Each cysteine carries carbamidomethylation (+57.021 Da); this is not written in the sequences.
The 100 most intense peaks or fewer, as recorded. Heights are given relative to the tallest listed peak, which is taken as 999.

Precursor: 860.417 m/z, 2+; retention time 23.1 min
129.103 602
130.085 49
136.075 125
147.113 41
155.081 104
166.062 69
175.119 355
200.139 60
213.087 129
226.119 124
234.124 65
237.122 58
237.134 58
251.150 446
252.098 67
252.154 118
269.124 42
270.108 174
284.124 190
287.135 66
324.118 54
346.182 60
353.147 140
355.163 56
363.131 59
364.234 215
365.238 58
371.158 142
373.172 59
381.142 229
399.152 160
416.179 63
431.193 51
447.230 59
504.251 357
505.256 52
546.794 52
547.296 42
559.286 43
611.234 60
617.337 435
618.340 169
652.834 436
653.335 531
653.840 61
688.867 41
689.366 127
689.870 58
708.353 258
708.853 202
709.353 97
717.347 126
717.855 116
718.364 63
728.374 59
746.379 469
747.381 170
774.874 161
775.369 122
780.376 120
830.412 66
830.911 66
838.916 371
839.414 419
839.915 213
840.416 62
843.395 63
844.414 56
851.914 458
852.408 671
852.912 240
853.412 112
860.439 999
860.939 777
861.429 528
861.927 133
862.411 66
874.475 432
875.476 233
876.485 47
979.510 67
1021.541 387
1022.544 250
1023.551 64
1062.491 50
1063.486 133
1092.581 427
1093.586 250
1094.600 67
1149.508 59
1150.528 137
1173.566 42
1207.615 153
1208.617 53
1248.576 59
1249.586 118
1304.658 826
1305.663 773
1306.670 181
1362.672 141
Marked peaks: 175.119 is y1, 213.087 is internal PD, 269.124 is b2-H2O, 270.108 is b2-NH3, 284.124 is internal PDA, 287.135 is b2, 346.182 is y3, 399.152 is b3-NH3, 416.179 is b3, 431.193 is internal PDAF, 447.230 is y4, 504.251 is y5, 505.256 is y5 isotope, 546.794 is y10^2, 547.296 is y10^2 isotope, 559.286 is internal PDAFK, 611.234 is b5-NH3, 617.337 is y6, 618.340 is y6 isotope, 652.834 is y12^2, 653.335 is y12^2 isotope, 653.840 is y12^2 2nd isotope, 708.353 is y13-H2O^2, 708.853 is y13-H2O^2 isotope, 709.353 is y13-H2O^2 2nd isotope, 728.374 is y7-H2O, 746.379 is y7, 747.381 is y7 isotope, 774.874 is y14^2, 775.369 is y14^2 isotope, 851.914 is p-NH3^2, 852.408 is p-NH3^2 isotope, 852.912 is p-NH3^2 2nd isotope, 853.412 is p-NH3^2 3rd isotope, 874.475 is y8, 875.476 is y8 isotope, 876.485 is y8 2nd isotope, 1021.541 is y9, 1022.544 is y9 isotope, 1023.551 is y9 2nd isotope, 1092.581 is y10, 1093.586 is y10 isotope, 1207.615 is y11, 1208.617 is y11 isotope, 1304.658 is y12, 1305.663 is y12 isotope, 1306.670 is y12 2nd isotope
ID: (carb)-KDEPDAFKELGTGNR
Estimated confidence: 0.99
Could also be: none in contention
PTMs: carbamylation on the N-terminus | Theoretical neutral mass: 1718.8224 Da | Bonds covered: 13 of 14 | Species: Homo sapiens | Precursor neutral mass: 1718.819 Da | Order taken from the database: G13-N14

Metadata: Species of origin: Homo sapiens. Recorded for this sample: material: lung tissue; clinical group: lung squamous cell carcinoma tumor; method: label-free LC-MS/MS, Q Exactive, basic reversed-phase fractionation; fraction: bRPLC fraction 03. Digestion was done with trypsin. The method of fragmentation was HCD.